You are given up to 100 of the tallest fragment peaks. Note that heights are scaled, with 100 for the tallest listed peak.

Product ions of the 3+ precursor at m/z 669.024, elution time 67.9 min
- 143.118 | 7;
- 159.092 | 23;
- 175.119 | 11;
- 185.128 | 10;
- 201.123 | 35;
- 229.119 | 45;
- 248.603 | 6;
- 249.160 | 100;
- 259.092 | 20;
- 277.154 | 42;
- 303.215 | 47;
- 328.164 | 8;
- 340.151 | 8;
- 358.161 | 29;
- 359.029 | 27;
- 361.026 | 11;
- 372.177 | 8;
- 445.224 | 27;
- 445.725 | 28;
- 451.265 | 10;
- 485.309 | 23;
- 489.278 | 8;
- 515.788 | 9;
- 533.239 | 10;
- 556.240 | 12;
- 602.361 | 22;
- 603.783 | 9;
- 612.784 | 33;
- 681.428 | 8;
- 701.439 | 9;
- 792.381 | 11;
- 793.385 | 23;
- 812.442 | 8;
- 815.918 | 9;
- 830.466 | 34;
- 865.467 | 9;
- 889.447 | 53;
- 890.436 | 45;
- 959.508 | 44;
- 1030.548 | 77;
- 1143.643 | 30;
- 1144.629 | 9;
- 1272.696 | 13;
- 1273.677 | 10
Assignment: YLVEVEELAEEVLADKR, probability 0.99
Calculated monoisotopic mass: 2004.0415 Da
Backbone bonds with an ion: 11 of 16
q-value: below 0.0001
Protein match: p53 and DNA damage-regulated protein 1 (PDRG1, Q9NUG6)
Precursor neutral mass: 2004.050 Da
Stretches of unproven order: Y1-L2, V3-E6, A14-D15
Ion assignments:
mz,ion
249.16,a2
1030.55,y9
303.22,y2
229.12,internal VE
959.51,y8
277.15,b2
201.12,internal VE-CO
830.47,y7
1143.64,y10
358.16,internal EVE
602.36,y5
259.09,internal EE
1272.70,y11
175.12,y1
185.13,internal LA
701.44,y6
515.79,y9²⁺
340.15,internal EVE-H2O
372.18,internal EEL
489.28,y4

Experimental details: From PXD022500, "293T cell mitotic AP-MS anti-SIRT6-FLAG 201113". The sample is from Homo sapiens. The sample: strain: HEK293T; material: cells; treatment: paclitaxel (mitotic arrest); time: mitosis; medium: DMEM with 10% fetal bovine serum; extract: anti-FLAG immunoprecipitation, in-gel digest. Digestion: trypsin. The spectra come from Q Exactive HF, and fragmentation was by HCD.